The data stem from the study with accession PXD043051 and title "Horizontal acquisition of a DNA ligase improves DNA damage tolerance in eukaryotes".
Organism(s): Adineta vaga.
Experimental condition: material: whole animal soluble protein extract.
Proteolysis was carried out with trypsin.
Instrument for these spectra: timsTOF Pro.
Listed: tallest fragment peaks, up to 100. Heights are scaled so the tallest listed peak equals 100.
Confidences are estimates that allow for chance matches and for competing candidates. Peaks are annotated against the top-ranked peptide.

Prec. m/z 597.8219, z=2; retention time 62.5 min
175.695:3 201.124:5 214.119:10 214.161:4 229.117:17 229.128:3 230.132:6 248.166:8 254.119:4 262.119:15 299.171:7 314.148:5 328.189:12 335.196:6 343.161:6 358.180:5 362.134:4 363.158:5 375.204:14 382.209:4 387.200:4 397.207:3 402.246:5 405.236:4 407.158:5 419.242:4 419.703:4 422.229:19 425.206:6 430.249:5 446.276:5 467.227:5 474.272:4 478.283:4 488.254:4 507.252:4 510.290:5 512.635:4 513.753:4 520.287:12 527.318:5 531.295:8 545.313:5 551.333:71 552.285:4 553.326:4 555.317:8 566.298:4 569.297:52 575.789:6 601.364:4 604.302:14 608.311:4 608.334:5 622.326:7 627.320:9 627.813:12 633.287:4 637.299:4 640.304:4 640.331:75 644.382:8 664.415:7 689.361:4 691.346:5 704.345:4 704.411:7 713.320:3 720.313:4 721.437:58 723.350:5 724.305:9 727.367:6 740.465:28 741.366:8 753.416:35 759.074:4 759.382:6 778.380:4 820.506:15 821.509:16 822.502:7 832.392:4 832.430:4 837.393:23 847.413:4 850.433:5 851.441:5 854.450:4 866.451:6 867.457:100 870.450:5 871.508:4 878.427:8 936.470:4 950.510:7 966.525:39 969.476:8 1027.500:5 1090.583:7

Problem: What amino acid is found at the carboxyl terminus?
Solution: The residue is lysine (K).

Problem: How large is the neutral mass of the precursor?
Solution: Mass (neutral) 1193.629 Da, computed as (m/z − 1.00728) × 2.

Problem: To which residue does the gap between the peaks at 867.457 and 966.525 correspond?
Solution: Here the gap is 99.068, a match for valine (V) with its residue mass of 99.068.

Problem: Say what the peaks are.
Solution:
335.196  y(3) +STK
422.229  y(4) +S
569.297  y(5) +F
640.331  y(6) +A
753.416  y(7) +I
867.457  y(8) +N
966.525  y(9) +V
229.117  b(2) +DL
328.189  b(3) +V
555.317  b(5) +NI
622.326  y(6)-H2O
850.433  y(8)-NH3
531.295  y(10)-H2O^2
425.206  b(4)-NH3
608.334  b(6)-H2O
201.124  a(2)
527.318  a(5)
299.171  int(NIA)

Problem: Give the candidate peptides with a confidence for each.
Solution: DLVNIAFSSTK, confident

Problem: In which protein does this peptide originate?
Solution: TROVE domain-containing protein (EDS130_LOCUS13236, A0A814EEV4, Adineta ricciae), residues 1453 to 1463.

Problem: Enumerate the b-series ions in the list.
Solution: b2, b3 and b5.

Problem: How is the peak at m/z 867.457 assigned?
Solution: It is y(8) at m/z 867.457: the last 8 residues (NIAFSSTK), charge 1+.

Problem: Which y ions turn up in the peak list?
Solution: y3, y4, y5, y6, y7, y8 and y9.